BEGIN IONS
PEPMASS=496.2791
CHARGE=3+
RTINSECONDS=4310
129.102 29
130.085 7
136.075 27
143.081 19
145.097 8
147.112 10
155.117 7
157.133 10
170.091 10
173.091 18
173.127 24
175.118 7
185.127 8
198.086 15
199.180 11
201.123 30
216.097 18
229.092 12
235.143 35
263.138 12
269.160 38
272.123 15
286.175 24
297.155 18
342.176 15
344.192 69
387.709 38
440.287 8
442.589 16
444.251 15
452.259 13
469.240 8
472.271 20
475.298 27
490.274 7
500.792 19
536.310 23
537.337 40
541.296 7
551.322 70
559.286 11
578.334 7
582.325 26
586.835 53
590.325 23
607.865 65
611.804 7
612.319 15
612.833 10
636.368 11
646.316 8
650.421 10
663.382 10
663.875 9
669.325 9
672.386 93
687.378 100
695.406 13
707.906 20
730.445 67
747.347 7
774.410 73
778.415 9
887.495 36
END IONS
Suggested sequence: GGTVTALLSPDATRK
Estimated confidence: almost certain, 99%
Mods: none; Mass error: +0.2 ppm; Explained intensity: 51%; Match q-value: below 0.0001; Protein: D-alanine--D-alanine ligase (ddl, A0A3E2VSB9); Species: Enterocloster citroniae; Order taken from the database: G1-T3, A12-R14
Assigned peaks:
  129.102 y1-18
  130.085 y1-17
  145.097 internal TA-28
  147.112 y1
  157.133 internal AL-28
  173.091 internal TA
  173.127 internal TV-28
  185.127 internal AL
  198.086 b3-18
  201.123 internal TV
  216.097 b3
  286.175 internal TAL
  297.155 b4-18
  344.192 y6^2+
  387.709 y7^2+
  444.251 y8^2+
  469.240 b6-18
  475.298 y4
  490.274 precursor-18^3+
  500.792 y9^2+
  536.310 y10^2+
  582.325 b7-18
  586.835 y11^2+
  590.325 y5
  636.368 y12^2+
  687.378 y6
  695.406 b8-18
  774.410 y7
  887.495 y8

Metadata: The sample: material: cell lysate; treatment: vehicle (DMSO); time: 4 h. The peptides come from proteins digested with trypsin. Recorded on Orbitrap Fusion.